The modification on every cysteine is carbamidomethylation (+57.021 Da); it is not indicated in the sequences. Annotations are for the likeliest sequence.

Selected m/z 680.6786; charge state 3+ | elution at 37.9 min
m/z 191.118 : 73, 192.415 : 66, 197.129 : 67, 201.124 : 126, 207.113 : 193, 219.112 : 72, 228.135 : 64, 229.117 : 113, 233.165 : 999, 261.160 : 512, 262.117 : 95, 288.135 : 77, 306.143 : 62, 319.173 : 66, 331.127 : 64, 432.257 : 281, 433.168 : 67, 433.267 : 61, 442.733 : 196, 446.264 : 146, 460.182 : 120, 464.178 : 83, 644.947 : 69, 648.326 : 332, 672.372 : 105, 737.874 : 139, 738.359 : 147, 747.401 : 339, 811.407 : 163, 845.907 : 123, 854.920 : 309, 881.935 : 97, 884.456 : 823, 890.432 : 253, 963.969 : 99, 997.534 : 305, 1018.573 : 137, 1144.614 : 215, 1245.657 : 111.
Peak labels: 319.173 is y3+ +SGR; 432.257 is y4+ +L; 648.326 is y6+ +TD; 747.401 is y7+ +V; 884.456 is y8+ +H; 442.733 is y8++; 997.534 is y9+ +I; 1144.614 is y10+ +F; 1245.657 is y11+ +T; 737.874 is y13++ +ND; 811.407 is y14++ +F; 854.920 is y15++ +S; 890.432 is y16++ +A; 963.969 is y17++ +F; 261.160 is b2+ +IF; 845.907 is y15-H2O++; 881.935 is y16-NH3++; 233.165 is a2+; 191.118 is int. FA-CO; 201.124 is int. VT; 219.112 is int. FA; 229.117 is int. DL; 262.117 is int. FN; 288.135 is int. FAS-H2O; 306.143 is int. FAS; 331.127 is int. NDT; 464.178 is int. SFND
Shortlist: {"IFASFNDTFIHVTDLSGR": 0.99}
Elemental formula: C93H138N24O28
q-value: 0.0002
Measured neutral mass: 2039.014 Da
Specificity: one end was not made by the enzyme
Residues whose order the peaks leave open: N6-D7, T13-D14, S16-R18

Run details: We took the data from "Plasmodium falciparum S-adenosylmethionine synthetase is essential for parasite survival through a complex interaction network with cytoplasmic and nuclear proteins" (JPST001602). Sample conditions: organism: Plasmodium falciparum; strain: NF54; extract: streptavidin pull-down of biotinylated proteins; method: nanoLC-MS/MS Orbitrap Exploris 480 DDA positive mode. Protein cleavage by trypsin. Fragment ions were generated by HCD.